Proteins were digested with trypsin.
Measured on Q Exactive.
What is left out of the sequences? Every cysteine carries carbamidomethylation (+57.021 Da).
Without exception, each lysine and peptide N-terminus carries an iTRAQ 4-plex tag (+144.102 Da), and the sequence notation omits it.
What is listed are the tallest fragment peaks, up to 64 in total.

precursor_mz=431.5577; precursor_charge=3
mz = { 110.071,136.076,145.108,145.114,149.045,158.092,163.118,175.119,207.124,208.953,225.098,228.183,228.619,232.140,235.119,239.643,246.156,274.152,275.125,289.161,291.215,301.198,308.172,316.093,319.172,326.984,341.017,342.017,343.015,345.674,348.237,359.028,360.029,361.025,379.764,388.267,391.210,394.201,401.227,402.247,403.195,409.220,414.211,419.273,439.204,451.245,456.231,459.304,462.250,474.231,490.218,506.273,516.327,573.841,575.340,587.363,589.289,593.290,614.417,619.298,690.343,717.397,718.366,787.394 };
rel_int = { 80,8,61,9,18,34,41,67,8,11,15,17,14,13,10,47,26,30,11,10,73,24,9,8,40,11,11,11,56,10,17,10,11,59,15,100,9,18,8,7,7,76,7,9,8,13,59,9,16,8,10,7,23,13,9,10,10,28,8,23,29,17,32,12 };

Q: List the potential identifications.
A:
* YTPPPHHSGR (confidence 99%)

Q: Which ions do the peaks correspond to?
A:
m/z 110.071: imm(H)
m/z 136.076: imm(Y)
m/z 145.108: whole tag
m/z 158.092: y_1-NH3
m/z 175.119: y_1
m/z 228.619: y_4^2+
m/z 232.140: y_2
m/z 308.172: b_1
m/z 319.172: y_3
m/z 345.674: y_6^2+
m/z 391.210: b_2-H2O
m/z 394.201: y_7^2+
m/z 409.220: b_2
m/z 439.204: y_4-NH3
m/z 456.231: y_4
m/z 506.273: b_3
m/z 593.290: y_5
m/z 690.343: y_6
m/z 787.394: y_7